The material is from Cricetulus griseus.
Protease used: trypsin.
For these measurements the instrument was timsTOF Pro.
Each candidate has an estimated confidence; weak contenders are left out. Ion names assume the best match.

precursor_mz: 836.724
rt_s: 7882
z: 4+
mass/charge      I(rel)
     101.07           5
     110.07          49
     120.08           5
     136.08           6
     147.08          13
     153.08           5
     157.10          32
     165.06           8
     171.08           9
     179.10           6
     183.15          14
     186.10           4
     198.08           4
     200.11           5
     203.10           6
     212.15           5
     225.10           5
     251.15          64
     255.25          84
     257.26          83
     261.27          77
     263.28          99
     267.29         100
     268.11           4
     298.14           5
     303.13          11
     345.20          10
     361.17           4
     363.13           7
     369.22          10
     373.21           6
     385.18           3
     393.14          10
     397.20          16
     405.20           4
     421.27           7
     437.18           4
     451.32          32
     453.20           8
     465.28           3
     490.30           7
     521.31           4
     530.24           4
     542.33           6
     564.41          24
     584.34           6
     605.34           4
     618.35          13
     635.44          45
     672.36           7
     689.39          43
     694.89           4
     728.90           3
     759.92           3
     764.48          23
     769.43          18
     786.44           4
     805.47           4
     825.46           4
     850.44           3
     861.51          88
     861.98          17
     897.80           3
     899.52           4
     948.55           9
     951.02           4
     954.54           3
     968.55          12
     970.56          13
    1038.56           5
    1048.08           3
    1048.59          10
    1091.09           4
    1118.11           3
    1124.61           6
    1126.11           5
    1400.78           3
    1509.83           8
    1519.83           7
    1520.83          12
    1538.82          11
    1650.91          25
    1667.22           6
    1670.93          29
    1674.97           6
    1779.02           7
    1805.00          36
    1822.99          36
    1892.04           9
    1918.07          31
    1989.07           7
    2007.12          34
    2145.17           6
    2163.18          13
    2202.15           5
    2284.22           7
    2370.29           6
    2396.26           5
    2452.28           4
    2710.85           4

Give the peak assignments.
| m/z | ion |
|---|---|
| 451.32 | y1 +K[+304.2071] |
| 564.41 | y2 +I |
| 635.44 | y3 +A |
| 764.48 | y4 +E |
| 948.55 | y6 +SP |
| 490.30 | b2 +[+304.2071]-NA |
| 618.35 | b3 +Q |
| 689.39 | b4 +A |
| 786.44 | b5 +P |
| 899.52 | b6 +L |
| 970.56 | b7 +A |
| 1400.78 | b11 |
| 769.43 | b12++ +H |
| 1650.91 | b13 +L |
| 1822.99 | b15 +AT |
| 968.55 | b16++ +L |
| 2007.12 | b17 +A |
| 1091.09 | b19++ +SS |
| 2396.26 | b21 +SQ |
| 672.36 | b4-NH3 |
| 1519.83 | b12-H2O |
| 1520.83 | b12-NH3 |
| 1805.00 | b15-H2O |
| 1918.07 | b16-H2O |
| 1989.07 | b17-H2O |
| 1038.56 | b18-H2O++ |
| 2163.18 | b19-H2O |
| 1126.11 | b20-NH3++ |
| 298.14 | int. PEA |
| 303.13 | int. SSQ |
| 373.21 | int. TLAS |
| 101.07 | imm Q |
| 110.07 | imm H |

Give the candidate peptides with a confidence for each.
[+304.2071]-NAQAPLALTESHLATLASSSQSPEAIK[+304.2071], probability 0.90